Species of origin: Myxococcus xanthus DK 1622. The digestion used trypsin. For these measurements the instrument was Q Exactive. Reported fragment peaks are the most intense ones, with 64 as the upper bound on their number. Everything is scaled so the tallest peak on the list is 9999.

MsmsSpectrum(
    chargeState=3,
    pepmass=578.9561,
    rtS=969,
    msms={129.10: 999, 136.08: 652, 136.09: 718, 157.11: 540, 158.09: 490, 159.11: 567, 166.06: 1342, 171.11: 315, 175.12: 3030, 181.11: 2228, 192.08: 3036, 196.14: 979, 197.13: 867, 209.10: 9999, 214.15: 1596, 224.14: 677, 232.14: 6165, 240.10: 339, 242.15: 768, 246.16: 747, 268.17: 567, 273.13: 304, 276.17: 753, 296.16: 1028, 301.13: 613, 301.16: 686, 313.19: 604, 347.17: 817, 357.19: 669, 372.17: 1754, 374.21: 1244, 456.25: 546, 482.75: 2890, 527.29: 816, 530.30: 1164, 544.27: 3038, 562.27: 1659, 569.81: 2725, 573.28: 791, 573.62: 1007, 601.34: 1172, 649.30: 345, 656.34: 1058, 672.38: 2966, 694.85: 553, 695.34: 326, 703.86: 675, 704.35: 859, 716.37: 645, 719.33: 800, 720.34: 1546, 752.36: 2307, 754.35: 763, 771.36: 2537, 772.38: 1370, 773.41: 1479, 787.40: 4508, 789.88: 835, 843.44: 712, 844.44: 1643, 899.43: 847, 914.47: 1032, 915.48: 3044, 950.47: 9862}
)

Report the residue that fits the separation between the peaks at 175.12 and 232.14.
The peaks are 57.02 apart, matching glycine (G) with residue mass 57.02.

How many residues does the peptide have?
15 residues.

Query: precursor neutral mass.
Neutral mass = 3 × (m/z − 1.00728) = 1733.846 Da.

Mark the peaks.
175.12: y1
232.14: y2
347.17: y3
482.75: y8^2+
789.88: y14^2+
357.19: b3
456.25: b4
527.29: b5
656.34: b6
771.36: b7
899.43: b8
694.85: b12^2+
752.36: b13^2+
157.11: y1-H2O
158.09: y1-NH3
649.30: y5-NH3
720.34: y6-NH3
573.28: parent-NH3^3+
136.08: imm(Y)
573.62: parent-NH3^3+ isotope

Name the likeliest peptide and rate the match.
RAEVAEDQVAYRDGR - high
Apparently also in the isolation window: AHYDANIGAAR, charge 2, m/z 579.79; its peaks: b2 209.10, y2 246.16, b3 372.17, y4 374.21, y6 601.34, y7 672.38, y8 787.40, y9 950.47